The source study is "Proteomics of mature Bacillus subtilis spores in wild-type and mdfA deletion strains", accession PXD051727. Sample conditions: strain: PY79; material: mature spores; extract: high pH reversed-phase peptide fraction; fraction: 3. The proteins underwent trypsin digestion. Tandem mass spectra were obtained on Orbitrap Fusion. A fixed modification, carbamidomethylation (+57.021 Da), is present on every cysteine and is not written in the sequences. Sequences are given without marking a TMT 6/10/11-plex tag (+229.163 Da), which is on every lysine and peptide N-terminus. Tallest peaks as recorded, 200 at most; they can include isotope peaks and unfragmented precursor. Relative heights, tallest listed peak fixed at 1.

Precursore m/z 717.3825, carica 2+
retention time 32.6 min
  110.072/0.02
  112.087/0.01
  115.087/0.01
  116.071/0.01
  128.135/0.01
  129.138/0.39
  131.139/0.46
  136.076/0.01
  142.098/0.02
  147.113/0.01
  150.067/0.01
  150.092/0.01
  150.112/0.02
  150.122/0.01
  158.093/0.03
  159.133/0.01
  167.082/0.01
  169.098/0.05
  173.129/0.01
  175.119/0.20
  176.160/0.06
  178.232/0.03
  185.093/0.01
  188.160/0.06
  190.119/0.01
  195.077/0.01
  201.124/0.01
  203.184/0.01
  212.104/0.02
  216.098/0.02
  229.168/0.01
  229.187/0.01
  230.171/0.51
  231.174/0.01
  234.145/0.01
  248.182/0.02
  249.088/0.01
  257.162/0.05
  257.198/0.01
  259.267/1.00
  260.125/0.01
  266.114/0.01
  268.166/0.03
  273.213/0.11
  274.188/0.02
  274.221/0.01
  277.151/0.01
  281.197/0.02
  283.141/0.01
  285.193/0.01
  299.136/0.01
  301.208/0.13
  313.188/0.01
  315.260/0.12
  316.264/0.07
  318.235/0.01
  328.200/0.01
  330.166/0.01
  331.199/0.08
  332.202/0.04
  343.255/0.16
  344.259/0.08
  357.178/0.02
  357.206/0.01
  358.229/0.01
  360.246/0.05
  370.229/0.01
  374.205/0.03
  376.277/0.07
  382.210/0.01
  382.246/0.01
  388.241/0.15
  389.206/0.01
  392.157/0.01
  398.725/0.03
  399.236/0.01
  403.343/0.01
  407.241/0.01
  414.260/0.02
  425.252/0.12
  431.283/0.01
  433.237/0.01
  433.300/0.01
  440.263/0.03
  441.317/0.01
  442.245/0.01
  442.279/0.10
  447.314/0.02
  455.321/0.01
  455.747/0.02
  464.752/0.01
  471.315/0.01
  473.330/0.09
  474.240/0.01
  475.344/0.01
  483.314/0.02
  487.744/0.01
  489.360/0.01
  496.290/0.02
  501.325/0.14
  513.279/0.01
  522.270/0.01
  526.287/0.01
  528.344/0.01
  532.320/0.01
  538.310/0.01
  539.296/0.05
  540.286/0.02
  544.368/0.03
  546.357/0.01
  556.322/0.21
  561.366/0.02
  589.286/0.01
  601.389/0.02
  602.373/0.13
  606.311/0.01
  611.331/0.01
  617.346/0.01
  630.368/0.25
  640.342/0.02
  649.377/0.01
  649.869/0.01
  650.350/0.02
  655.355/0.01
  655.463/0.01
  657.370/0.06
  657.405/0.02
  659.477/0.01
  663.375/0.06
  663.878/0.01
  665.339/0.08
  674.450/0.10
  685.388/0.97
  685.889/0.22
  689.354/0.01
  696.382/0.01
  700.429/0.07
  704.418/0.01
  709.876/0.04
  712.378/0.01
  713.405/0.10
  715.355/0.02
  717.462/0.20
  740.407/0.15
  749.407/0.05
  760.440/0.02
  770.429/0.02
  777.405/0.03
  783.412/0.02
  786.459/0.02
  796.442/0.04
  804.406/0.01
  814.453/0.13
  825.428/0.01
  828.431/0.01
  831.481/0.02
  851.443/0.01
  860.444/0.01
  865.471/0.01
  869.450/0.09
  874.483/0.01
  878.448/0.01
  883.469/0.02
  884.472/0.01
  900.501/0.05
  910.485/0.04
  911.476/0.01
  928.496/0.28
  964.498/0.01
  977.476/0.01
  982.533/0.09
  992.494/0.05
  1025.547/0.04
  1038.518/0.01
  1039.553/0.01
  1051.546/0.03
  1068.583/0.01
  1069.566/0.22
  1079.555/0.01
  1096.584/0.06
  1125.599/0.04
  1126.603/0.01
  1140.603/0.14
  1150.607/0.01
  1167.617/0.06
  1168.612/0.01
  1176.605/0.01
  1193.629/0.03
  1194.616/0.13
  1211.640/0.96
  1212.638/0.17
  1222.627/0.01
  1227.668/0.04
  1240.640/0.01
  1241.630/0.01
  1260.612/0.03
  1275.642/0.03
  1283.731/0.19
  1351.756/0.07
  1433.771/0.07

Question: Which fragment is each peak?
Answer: 112.087 Imm-R-NH3, 128.135 reporter, 129.138 reporter, 131.139 reporter, 158.093 y1-NH3, 175.119 y1, 230.171 whole tag, 231.174 whole tag+i, 257.162 y2-NH3, 268.166 internal-PAV, 273.213 a1, 274.188 y2, 283.141 internal-NPA, 301.208 b1, 328.200 y3-NH3, 330.166 internal-SLE, 360.246 a2, 370.229 b2-H2O, 382.210 internal-NPAV, 388.241 b2, 425.252 y4-NH3, 442.279 y4, 473.330 a3, 483.314 b3-H2O, 501.325 b3, 539.296 y5-NH3, 556.322 y5, 602.373 a4, 630.368 b4, 640.342 y6-NH3, 657.370 y6, 685.388 precursor-CH4SO²⁺, 685.889 precursor-CH4SO²⁺+i, 713.405 b5-CH4SO, 740.407 y7-CH4SO, 749.407 a5, 777.405 b5, 804.406 y7, 814.453 b6-CH4SO, 860.444 b6-H2O, 869.450 y8-CH4SO, 878.448 b6, 928.496 b7-CH4SO, 964.498 a7, 982.533 y9-CH4SO, 992.494 b7, 1025.547 b8-CH4SO, 1069.566 y10-CH4SO, 1096.584 b9-CH4SO, 1433.771 precursor

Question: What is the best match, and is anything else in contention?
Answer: ASLEM[Oxidation]TNPAVR
P(correct): 99%
Close rivals: none